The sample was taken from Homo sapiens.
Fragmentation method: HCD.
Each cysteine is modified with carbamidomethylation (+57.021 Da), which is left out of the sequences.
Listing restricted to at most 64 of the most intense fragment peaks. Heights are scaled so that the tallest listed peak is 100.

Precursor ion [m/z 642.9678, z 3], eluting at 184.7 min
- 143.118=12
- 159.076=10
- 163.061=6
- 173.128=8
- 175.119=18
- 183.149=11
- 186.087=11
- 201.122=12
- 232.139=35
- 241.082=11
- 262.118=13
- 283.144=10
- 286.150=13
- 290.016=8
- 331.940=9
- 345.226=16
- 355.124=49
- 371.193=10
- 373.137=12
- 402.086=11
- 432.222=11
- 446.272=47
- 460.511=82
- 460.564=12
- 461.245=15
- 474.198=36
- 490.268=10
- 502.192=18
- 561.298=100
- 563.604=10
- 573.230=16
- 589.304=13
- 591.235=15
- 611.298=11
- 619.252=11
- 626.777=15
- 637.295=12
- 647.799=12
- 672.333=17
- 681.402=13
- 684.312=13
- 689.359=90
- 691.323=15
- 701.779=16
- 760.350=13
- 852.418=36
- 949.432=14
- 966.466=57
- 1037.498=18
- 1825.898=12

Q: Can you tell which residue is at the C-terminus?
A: Arginine (R)

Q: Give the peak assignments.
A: y1 (175.119) | y2 (232.139) | y3 (345.226) | y4 (446.272) | y5 (561.298) | y6 (689.359) | y7 (852.418) | y8 (966.466) | y9 (1037.498) | b3 (373.137) | b5 (591.235) | y6-17 (672.333) | y8-17 (949.432) | b2-18 (241.082) | b3-18 (355.124) | b4-18 (502.192) | b5-18 (573.230) | parent-17^3 (637.295) | internal-AN (186.087) | internal-NF (262.118) | internal-AVEA (371.193) | internal-NFAV (432.222)

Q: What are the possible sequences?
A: EENFAVEAANYQDTIGR
Conf.: 99%
Alternatives: none found

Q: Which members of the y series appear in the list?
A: y1, y2, y3, y4, y5, y6, y7, y8 and y9.

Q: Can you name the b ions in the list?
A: b3 and b5.